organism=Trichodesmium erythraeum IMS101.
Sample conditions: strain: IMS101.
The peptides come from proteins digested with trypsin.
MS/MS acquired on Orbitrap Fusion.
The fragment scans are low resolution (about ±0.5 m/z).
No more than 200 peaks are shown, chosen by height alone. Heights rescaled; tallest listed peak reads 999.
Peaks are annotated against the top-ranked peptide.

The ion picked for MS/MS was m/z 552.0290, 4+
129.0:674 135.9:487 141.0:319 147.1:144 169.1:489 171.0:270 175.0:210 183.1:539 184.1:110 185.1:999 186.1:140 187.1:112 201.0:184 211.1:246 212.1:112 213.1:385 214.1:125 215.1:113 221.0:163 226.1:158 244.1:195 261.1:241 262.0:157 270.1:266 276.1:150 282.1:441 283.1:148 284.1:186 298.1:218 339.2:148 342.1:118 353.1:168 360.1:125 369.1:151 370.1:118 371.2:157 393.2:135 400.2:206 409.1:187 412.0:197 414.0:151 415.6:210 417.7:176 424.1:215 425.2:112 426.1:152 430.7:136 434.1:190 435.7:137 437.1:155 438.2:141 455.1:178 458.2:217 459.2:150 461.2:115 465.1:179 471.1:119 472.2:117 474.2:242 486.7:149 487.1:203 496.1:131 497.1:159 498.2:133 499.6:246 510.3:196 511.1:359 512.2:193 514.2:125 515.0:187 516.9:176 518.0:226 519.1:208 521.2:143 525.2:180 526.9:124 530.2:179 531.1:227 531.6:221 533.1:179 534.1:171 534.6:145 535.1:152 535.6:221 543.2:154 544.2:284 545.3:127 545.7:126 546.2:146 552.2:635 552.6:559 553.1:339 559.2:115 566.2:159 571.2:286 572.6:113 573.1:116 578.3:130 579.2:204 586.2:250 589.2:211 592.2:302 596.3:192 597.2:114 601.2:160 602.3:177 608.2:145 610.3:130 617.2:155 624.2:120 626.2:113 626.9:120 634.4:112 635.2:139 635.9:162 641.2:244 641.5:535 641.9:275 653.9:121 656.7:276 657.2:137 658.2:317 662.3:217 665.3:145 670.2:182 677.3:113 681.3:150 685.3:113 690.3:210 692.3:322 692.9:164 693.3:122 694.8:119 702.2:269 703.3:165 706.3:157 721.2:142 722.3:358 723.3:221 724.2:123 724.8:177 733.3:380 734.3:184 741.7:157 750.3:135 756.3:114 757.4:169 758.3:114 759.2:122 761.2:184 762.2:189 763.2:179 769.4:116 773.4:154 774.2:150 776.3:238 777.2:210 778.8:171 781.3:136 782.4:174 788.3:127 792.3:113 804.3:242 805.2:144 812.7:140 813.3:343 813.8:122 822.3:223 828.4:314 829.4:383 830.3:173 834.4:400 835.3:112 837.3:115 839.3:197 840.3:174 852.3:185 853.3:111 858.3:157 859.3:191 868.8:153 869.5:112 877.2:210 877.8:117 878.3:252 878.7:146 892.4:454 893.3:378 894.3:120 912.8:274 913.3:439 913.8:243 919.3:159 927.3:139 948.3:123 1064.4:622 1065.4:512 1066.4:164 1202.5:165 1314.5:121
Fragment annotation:
  147.1 y1
  261.1 y2
  424.1 y3
  511.1 y4
  610.3 y5
  852.3 y7
  1064.4 y9
  601.2 y10^2
  813.3 y14^2
  913.3 y16^2
  641.5 y17^3
  213.1 b2
  284.1 b3
  571.2 b11^2
  677.3 b13^2
  129.0 y1-H2O
  185.1 a2
  135.9 immonium Y
  853.3 y7 M+1
  1065.4 y9 M+1
Putative IDs:
1. LVAPAEASQHHPDLEVSYNK	very high, 99%
Precursor error: +0.3 ppm
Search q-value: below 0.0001
Organism: Trichodesmium erythraeum